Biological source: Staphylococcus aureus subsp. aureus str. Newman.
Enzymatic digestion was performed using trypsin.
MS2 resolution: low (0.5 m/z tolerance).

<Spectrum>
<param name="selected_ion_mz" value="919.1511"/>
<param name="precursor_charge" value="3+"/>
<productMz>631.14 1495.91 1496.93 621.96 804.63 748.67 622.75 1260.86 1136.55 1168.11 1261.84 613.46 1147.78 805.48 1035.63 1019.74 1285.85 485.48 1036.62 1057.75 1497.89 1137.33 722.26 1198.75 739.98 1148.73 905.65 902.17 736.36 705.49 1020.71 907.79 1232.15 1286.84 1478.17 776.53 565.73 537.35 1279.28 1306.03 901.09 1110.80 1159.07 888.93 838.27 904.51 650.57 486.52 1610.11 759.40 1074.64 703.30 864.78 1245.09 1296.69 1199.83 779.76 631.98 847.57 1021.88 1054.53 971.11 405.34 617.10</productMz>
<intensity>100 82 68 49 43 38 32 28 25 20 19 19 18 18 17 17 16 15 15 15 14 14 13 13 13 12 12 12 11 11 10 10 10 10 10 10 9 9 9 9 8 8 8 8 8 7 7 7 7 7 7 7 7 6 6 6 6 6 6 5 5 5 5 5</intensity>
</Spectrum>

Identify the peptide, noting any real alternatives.
NRVDGYVTNKLPLSYNGTIIDQFK (confident)

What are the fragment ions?
y4 537.35, y5 +I 650.57, y7 +TI 864.78, y9 +NG 1035.63, y10 +Y 1198.75, y11 +S 1285.85, y13 +PL 1495.91, y13 2+ 748.67, y20 2+ 1136.55, b4 485.48, b6 +GY 705.49, b7 +V 804.63, b8 +T 905.65, b9 +N 1019.74, b10 +K 1147.78, b11 +L 1260.86, b11 2+ 631.14, b13 2+ +PL 736.36, b14 2+ +S 779.76, b21 2+ 1168.11, y3-NH3 405.34, y7-NH3 847.57, b7 13C 805.48, b9 13C 1020.71, b10 13C 1148.73, y10 13C 1199.83, b11 13C 1261.84, y11 13C 1286.84, y13 13C 1496.93

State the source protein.
Aminopeptidase PepS (pepS, A0A0H3K9D2), residues 264 to 287.

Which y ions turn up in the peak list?
y4, y5, y7, y9, y10, y11, y13 and y20.

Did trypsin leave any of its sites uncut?
2 found, after R2 and K10.